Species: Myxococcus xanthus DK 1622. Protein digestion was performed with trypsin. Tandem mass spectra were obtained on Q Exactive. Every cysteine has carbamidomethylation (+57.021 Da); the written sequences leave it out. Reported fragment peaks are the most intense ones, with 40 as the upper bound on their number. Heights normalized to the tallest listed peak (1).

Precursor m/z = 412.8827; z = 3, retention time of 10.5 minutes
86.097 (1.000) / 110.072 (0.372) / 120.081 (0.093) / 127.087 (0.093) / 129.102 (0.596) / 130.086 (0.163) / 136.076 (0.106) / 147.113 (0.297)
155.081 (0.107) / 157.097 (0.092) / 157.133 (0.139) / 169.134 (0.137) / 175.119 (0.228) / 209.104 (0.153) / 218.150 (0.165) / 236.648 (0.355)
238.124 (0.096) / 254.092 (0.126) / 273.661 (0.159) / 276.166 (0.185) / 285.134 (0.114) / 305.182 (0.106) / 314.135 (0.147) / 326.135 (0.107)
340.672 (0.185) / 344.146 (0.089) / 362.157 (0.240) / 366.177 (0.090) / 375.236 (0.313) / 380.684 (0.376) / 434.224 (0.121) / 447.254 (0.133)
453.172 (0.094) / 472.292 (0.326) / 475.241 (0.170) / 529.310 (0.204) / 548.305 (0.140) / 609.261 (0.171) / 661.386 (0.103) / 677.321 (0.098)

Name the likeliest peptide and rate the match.
GVAHEDVGPVTR (very strong, 99%)

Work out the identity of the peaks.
{"a2+": 129.102, "immonium H": 110.072, "y4++": 236.648, "y4+": 472.292, "y3+": 375.236, "y1+": 175.119, "y5+": 529.310, "y2+": 276.166, "b6+": 609.261, "int. EDV-H2O": 326.135, "int. AHED": 453.172, "b2+": 157.097, "int. EDV": 344.146}
Probably co-isolated: HSHLVLTSAAAK, 3+, precursor 412.23. Ions: y1+ 147.113, y2+ 218.150, b3+ 362.157, y5+ 447.254, b4+ 475.241, y6+ 548.305, y7+ 661.386